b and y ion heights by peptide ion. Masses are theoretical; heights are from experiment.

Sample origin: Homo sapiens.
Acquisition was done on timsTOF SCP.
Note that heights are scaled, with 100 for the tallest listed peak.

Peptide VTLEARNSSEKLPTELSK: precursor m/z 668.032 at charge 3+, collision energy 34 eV
234.14 55 y2
443.25 36 b4
514.29 52 b5
666.85 62 y12++
670.39 13 b6
674.37 100 y6
844.94 33 y15++
884.98 55 b16++
901.49 17 y16++
915.55 31 y8

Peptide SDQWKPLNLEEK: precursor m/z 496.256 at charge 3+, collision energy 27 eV
276.16 65 y2
331.12 48 b3
405.20 67 y3
421.73 78 y7++
485.78 55 y8++
517.20 73 b4
518.28 83 y4
578.82 57 y9++
606.31 100 b10++
632.32 53 y5
642.85 73 y10++
700.36 67 y11++
742.35 55 b6
745.41 55 y6
842.46 60 y7

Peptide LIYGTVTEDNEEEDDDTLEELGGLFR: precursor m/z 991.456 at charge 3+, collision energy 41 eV
322.19 52 y2
435.27 40 y3
447.26 9 b4
492.29 28 y4
548.31 23 b5
549.31 17 y5
647.38 21 b6
662.40 100 y6
791.44 21 y7
877.47 19 b8
920.48 21 y8
990.94 21 y17++
992.49 21 b9
1033.57 29 y9

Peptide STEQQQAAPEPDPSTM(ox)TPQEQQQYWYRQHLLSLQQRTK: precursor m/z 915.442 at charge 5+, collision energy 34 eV
446.19 100 b4
574.25 91 b5
702.31 87 b6
773.34 73 b7
844.38 93 b8
929.02 53 y14++
1010.55 10 y15++
1070.47 10 b10

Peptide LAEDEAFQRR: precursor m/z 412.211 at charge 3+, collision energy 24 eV
339.20 38 y5++
403.72 21 y6++
461.23 29 y7++
525.75 54 y8++
561.27 100 y9++
606.35 21 y4
677.38 16 y5
904.40 30 b8

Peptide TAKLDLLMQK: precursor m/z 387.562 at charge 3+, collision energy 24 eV
406.21 40 y3
414.27 65 b4
519.30 45 y4
529.30 6 b5
530.32 56 y9++
642.38 100 b6

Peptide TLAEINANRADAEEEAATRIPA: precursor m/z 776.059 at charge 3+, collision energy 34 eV
286.18 62 b3
300.19 93 y3
415.22 80 b4
456.29 81 y4
527.79 87 b10++
528.30 81 b5
557.34 100 y5
585.30 71 b11++
620.82 58 b12++
628.38 45 y6
685.34 82 b13++
699.41 72 y7
749.86 69 b14++
807.40 82 y15++
814.38 57 b15++
828.46 28 y8
842.92 72 y16++
885.42 57 b17++
899.94 95 y17++
956.48 87 y18++
957.50 62 y9
1013.99 75 b19++
1021.00 72 y19++
1056.52 81 y20++
1070.54 57 b20++
1086.54 33 y10
1240.63 36 b12

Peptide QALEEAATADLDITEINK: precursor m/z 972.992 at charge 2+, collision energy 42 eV
313.19 81 b3
442.23 75 b4
571.27 100 b5
604.33 52 y5
642.31 88 b6
713.35 63 b7
717.41 41 y6
814.39 61 b8
832.44 7 y7
1000.46 36 b10
1060.55 60 y9
1131.59 29 y10
1232.64 56 y11
1374.71 89 y13

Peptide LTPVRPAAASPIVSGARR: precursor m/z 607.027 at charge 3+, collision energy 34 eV
428.26 100 y8++
459.28 62 y4
546.31 43 y5
626.86 53 y13++
645.38 46 y6
853.49 65 y17++
964.56 26 b10